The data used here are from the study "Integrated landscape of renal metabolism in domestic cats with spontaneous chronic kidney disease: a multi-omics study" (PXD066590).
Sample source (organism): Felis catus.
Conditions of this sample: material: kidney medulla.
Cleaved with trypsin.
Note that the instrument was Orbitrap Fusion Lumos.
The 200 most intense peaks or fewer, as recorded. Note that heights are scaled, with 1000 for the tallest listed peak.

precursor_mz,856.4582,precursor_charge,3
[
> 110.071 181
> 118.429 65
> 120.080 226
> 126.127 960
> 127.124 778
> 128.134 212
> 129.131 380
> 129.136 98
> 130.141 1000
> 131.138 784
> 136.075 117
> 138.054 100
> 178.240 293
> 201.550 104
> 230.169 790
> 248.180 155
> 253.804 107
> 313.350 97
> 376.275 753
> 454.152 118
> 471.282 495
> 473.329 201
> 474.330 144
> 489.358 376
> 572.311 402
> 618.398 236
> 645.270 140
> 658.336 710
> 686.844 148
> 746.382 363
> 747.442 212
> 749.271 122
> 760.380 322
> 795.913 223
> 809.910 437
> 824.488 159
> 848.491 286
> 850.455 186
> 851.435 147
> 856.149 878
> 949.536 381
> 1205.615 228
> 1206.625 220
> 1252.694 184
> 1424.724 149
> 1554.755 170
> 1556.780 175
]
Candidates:
- (tmt)-IVDRIDSDGDGFVTTEELK(tmt) (secure, 99%)
PTMs: a TMT 6/10/11-plex tag on the N-terminus and a TMT 6/10/11-plex tag on K19
Calculated mass: 2566.3532 Da
Bonds covered: 11 of 18
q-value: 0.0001
Protein: EF-hand domain-containing protein (RCN1, A0ABI7XJI8)
Organism: Felis catus
Neutral mass: 2566.353 Da
Order not fixed by the main ion series: I1-D6, S7-D8, G9-D10
Labelled peaks:
mz,ion
130.141,reporter
126.127,reporter
230.169,whole tag
131.138,reporter
127.124,reporter
376.275,y1
658.336,b10²⁺
471.282,b6²⁺
809.910,b13²⁺
572.311,b8²⁺
949.536,y6
129.131,reporter
489.358,y2
760.380,b12²⁺
848.491,y5
618.398,y3
120.080,F immonium
747.442,y4
128.134,reporter
850.455,parent-H2O³⁺
1252.694,y9
686.844,b11²⁺
851.435,b14-H2O²⁺
129.136,reporter